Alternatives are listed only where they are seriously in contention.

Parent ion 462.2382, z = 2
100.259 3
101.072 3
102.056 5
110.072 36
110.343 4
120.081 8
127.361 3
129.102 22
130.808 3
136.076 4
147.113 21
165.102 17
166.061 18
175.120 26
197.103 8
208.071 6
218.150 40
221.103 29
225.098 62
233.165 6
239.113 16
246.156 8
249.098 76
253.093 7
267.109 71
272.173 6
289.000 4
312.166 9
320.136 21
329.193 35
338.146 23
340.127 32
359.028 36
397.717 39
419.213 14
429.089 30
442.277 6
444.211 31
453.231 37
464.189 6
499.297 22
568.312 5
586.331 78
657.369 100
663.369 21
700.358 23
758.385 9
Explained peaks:
175.12 → y1+
329.19 → y3+
442.28 → y4+
499.30 → y5+
586.33 → y6+
657.37 → y7+
397.72 → y8++
267.11 → b2+
338.15 → b3+
312.17 → y3-NH3+
249.10 → b2-H2O+
320.14 → b3-H2O+
464.19 → b5-H2O+
102.06 → a1+
239.11 → a2+
453.23 → precursor-H2O++
110.07 → imm H
Best hit: EHASGLPGR
Estimated probability: 99%
Elemental formula: C38H62N14O13
Error: -0.2 ppm
Bonds covered: 7 of 8
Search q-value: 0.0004
Protein: A-kinase anchor protein SPHKAP (Sphkap, Q6NSW3)
Protein positions: 1579-1587
Neutral mass: 922.462 Da
Order not fixed by the main ion series: P7-G8

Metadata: Sample species: Mus musculus. The enzyme used for digestion was trypsin. Which instrument? Q Exactive.